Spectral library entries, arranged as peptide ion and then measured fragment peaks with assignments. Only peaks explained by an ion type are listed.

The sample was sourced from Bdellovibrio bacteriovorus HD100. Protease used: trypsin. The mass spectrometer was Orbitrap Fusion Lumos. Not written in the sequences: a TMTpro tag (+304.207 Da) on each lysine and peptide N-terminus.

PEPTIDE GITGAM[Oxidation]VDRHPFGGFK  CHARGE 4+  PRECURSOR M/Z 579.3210
305.215 [30](intact tag) 362.236 [24](b1)
451.319 [100](y1) 475.321 [31](b2)
478.783 [15](y6++) 598.389 [13](y2)
611.336 [39](b9++) 633.392 [36](b4)
655.412 [19](y3) 679.861 [72](b10++)
704.432 [22](b5) 712.430 [52](y4)
732.411 [16](y10++) 859.506 [16](y5)
Confidence: 99%

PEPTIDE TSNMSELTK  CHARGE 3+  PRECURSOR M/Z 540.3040
215.139 [5](internal LT) 217.082 [5](internal SE)
276.687 [3](y2++) 305.214 [7](intact tag)
406.262 [11](b1) 451.320 [63](y1)
475.283 [7](b2-H2O) 493.294 [13](b2)
534.356 [4](y2-H2O) 552.367 [84](y2)
579.341 [9](a3) 589.328 [5](b3-H2O)
607.336 [100](b3) 647.441 [5](y3-H2O)
665.452 [27](y3) 710.386 [8](a4)
738.376 [24](b4) 776.483 [3](y4-H2O)
794.495 [8](y4) 797.414 [3](a5)
807.396 [17](b5-H2O) 825.411 [16](b5)
881.531 [5](y5) 926.458 [9](a6)
936.439 [4](b6-H2O) 954.451 [33](b6)
Confidence: 99%

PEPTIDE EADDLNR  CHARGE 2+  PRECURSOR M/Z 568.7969
175.119 [30](y1) 272.136 [19](y2-NH3)
289.161 [6](y2) 305.213 [6](intact tag)
385.218 [5](y3-NH3) 402.246 [100](y3)
434.257 [16](b1) 500.248 [6](y4-NH3)
505.296 [5](b2) 517.273 [67](y4)
559.791 [10](parent-H2O++) 620.321 [25](b3)
632.301 [7](y5) 703.335 [21](y6)
735.348 [72](b4) 848.430 [14](b5)
Confidence: 99%